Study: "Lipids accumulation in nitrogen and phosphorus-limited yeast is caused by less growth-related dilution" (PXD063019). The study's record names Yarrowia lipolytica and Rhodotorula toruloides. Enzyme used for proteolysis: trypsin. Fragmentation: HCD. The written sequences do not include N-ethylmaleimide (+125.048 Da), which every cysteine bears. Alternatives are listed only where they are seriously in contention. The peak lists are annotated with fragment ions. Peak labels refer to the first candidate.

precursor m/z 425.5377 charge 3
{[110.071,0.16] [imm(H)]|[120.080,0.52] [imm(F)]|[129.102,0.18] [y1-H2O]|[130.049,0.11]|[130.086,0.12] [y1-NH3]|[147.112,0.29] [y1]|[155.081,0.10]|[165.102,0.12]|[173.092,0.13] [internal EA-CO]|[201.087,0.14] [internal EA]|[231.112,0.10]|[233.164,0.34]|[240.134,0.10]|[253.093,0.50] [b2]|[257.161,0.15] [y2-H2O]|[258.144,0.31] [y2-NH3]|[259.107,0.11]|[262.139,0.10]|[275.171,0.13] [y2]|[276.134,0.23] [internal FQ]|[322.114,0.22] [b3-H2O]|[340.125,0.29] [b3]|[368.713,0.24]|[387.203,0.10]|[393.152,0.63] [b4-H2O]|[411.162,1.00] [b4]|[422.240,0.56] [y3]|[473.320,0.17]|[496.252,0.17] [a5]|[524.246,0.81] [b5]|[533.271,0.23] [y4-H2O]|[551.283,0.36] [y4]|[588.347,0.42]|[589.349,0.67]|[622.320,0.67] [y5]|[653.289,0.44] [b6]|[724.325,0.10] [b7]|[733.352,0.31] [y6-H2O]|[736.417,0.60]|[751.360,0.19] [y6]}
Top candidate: DHSALEAEFQK, probability 0.99
Monoisotopic mass: 1273.5939 Da | Mass error: -2.0 ppm | Matched intensity: 73% | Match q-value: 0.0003 | Measured neutral mass: 1273.591 Da | Order taken from the database: D1-H2